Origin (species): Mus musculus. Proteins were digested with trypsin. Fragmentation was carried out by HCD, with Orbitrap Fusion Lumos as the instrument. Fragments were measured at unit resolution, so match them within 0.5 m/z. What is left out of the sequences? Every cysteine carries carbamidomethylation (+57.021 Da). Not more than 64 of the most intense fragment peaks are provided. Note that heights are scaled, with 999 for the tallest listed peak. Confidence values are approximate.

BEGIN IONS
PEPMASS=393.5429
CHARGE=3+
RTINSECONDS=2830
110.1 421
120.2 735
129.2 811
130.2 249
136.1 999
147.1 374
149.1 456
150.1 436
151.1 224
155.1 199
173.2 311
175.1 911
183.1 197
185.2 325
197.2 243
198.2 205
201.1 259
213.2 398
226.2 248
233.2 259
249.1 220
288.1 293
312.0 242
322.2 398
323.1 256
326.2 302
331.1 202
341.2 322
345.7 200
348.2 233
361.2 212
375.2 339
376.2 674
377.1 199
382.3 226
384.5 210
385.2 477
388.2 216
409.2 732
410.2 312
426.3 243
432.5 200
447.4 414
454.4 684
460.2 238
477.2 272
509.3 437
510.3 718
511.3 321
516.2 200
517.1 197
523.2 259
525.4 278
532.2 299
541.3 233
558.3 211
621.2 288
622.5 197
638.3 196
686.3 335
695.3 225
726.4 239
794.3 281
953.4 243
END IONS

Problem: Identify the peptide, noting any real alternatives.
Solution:
* KPDISQTSFR	99%

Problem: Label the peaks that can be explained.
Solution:
m/z 120.2: immonium F
m/z 175.1: y_1
m/z 226.2: b_2
m/z 322.2: y_2
m/z 341.2: b_3
m/z 409.2: y_3
m/z 426.3: a_4
m/z 454.4: b_4
m/z 477.2: y_8++
m/z 510.3: y_4
m/z 511.3: y_4 M+1
m/z 541.3: b_5
m/z 638.3: y_5
m/z 953.4: y_8